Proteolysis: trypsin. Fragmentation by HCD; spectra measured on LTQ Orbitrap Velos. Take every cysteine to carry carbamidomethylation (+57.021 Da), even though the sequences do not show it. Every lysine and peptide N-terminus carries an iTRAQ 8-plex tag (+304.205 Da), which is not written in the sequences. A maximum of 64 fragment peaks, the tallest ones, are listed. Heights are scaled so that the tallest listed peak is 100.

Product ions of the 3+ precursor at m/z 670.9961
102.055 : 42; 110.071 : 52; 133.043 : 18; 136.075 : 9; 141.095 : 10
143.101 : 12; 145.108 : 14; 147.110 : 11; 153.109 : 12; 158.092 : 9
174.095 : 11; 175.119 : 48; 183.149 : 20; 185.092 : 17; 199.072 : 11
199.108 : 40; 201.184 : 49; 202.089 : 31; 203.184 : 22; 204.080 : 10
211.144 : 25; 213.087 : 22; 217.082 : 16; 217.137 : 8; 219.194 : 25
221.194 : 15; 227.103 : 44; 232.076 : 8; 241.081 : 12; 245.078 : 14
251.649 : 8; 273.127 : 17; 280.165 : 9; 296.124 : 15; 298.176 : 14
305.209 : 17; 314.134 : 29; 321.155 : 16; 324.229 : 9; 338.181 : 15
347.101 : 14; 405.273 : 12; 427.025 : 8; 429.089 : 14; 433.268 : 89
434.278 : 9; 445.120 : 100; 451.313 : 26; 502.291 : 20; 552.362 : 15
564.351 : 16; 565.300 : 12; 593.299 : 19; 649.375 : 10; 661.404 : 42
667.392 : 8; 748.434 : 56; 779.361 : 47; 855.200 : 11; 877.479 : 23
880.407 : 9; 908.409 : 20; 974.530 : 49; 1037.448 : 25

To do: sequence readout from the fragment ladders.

Converting the precursor at m/z 670.9961 (3+) to neutral mass gives 2009.966 Da.

y-ion ladder, read starting at the C-terminus, from H2O plus a proton (19.018):
y1 175.119: +156.101 = R
y2 338.181: +163.062 = Y
y4 564.351: +226.170 = possibly L/I + L/I
y5 661.404: +97.053 = P
y6 748.434: +87.030 = S
y7 877.479: +129.045 = E
y8 974.530: +97.051 = P
Subtracting the last y ion from MH+: 1036.44 = an open gap

b series, N-terminal residue first, counted from a proton (1.007):
b1 433.268: +432.261 = Q with the terminal +304.21
b2 593.299: +160.031 = C(+57.02)
b(n) 779.361: +186.062 = a gap that could be W, or A + D, or E + G
b(n) 908.409: +129.048 = E
b(n) 1037.448: +129.039 = E

Result: QC[gap 186.062]EEPESP[gap 226.170]YR, incomplete where a mass is shown.

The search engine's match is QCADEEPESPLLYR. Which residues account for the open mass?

AD accounts for the 186.062 gap (calc. 186.064).
LL accounts for the 226.170 gap (calc. 226.168).
Calculated mass 2009.967 Da; observed 2009.966 Da.

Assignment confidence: 99%
Peak annotations:
mz,ion
102.055,E immonium
133.043,C(cam) immonium
136.075,Y immonium
158.092,y1-NH3
175.119,y1
280.165,internal SPL-H2O
296.124,internal PES-H2O
298.176,internal SPL
305.209,whole tag
314.134,internal PES
321.155,y2-NH3
324.229,internal PLL
338.181,y2
347.101,internal CAD
405.273,a1
433.268,b1
434.278,b1 M+1
564.351,y4
565.300,a2
593.299,b2
661.404,y5
748.434,y6
779.361,b4
877.479,y7
880.407,a5
908.409,b5
974.530,y8
1037.448,b6